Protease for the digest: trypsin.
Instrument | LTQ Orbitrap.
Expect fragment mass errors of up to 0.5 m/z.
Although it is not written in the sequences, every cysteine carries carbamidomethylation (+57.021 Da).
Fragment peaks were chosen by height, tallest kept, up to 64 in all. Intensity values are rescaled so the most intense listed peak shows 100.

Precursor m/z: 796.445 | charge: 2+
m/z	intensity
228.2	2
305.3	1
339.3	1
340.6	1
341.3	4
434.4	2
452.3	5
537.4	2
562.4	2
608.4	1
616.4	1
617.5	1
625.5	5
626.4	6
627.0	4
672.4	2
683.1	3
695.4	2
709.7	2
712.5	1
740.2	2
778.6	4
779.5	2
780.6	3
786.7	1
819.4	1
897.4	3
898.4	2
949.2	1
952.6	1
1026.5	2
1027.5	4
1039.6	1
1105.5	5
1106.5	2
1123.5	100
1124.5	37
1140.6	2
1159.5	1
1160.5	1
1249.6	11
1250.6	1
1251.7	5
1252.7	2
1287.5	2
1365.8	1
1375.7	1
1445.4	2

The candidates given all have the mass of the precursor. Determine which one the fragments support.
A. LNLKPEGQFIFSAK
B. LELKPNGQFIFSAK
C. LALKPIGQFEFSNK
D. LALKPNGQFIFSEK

Selected: A, LNLKPEGQFIFSAK. The number of matched b and y ions is 18 for A, 10 for B, 2 for C and 3 for D.

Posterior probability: 99%
Ion assignments: 341.3 [b3], 626.4 [y11²⁺], 683.1 [y12²⁺], 897.4 [y8], 898.4 [y8 M+1], 1027.5 [b9], 1105.5 [y10-H2O], 1123.5 [y10], 1124.5 [y10 M+1], 1140.6 [b10], 1251.7 [y11], 1252.7 [y11 M+1]